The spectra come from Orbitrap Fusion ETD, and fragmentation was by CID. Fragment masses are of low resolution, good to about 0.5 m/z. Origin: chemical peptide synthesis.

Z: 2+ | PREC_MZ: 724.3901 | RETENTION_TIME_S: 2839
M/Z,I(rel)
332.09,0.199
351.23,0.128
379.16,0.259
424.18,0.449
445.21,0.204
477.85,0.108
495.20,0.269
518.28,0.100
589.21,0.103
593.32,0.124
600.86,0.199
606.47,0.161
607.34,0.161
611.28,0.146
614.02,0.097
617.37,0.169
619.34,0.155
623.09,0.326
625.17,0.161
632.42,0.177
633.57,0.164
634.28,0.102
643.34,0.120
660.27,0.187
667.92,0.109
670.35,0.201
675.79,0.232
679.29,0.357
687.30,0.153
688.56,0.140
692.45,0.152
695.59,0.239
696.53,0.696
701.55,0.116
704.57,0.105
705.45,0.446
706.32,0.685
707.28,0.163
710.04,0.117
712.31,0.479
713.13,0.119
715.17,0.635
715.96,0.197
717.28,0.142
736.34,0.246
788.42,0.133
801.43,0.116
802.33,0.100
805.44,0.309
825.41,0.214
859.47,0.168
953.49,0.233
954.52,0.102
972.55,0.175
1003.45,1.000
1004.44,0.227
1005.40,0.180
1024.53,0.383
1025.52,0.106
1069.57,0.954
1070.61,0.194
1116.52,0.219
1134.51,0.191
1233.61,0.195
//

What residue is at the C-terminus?
H, histidine.

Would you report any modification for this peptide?
Yes, the peptide is modified: oxidation on M3.

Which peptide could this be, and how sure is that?
ALM[Oxidation]LPAVLQAPGNH - high, 99%

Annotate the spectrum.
[(332.09, "b3"), (424.18, "y4"), (445.21, "b4"), (495.20, "y5"), (623.09, "y6"), (632.42, "y12(2+)"), (712.31, "b7"), (713.13, "b7 isotope"), (715.17, "p-H2O(2+)"), (736.34, "y7"), (825.41, "b8"), (953.49, "b9"), (954.52, "b9 isotope"), (1003.45, "y10"), (1004.44, "y10 isotope"), (1024.53, "b10"), (1025.52, "b10 isotope"), (1116.52, "y11")]

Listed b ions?
b3, b4, b7, b8, b9 and b10.